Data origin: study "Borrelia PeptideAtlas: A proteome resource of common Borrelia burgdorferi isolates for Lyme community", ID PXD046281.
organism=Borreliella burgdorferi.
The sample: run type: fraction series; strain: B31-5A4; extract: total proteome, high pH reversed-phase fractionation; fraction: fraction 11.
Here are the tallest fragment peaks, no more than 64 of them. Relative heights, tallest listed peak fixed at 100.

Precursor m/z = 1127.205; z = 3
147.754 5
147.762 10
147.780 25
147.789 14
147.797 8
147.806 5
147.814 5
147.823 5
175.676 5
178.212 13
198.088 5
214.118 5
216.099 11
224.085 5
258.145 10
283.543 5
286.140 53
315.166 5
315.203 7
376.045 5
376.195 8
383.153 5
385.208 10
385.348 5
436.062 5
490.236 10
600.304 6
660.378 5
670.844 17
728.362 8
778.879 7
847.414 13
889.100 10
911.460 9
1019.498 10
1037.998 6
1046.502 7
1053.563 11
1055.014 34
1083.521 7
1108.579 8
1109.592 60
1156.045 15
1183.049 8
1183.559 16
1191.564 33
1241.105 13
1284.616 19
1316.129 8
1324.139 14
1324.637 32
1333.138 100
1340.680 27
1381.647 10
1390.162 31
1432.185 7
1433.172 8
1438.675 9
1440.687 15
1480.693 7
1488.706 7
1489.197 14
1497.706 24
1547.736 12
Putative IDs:
1. DGIVNTNPSVASDASEKHTN[+0.9840]RQPQQVNNNSR with an M+1 precursor - 90%
Elemental formula: C135H220N48O54
Explained intensity: 70%
Neutral mass: 3378.593 Da (M+1 peak)
Assigned peaks:
* 198.088 = internal NT-H2O
* 214.118 = internal VN
* 216.099 = internal NT
* 258.145 = a3
* 286.140 = b3
* 315.166 = internal VNT
* 376.195 = y3
* 385.208 = b4
* 490.236 = y4
* 600.304 = b6
* 670.844 = y11++
* 728.362 = y12++
* 778.879 = y13++
* 847.414 = y14++
* 911.460 = y15++
* 1019.498 = y17++
* 1046.502 = y18-NH3++
* 1055.014 = y18++
* 1156.045 = y20++
* 1183.049 = y21-NH3++
* 1183.559 = y21-NH3++ isotope
* 1191.564 = y21++
* 1241.105 = y22++
* 1284.616 = y23++
* 1324.139 = y24-H2O++
* 1324.637 = y24-H2O++ isotope
* 1333.138 = y24++
* 1340.680 = y11
* 1381.647 = y25-NH3++
* 1390.162 = y25++
* 1432.185 = y26-NH3++
* 1438.675 = y12-NH3
* 1440.687 = y26++
* 1488.706 = y27-H2O++
* 1489.197 = y27-NH3++
* 1497.706 = y27++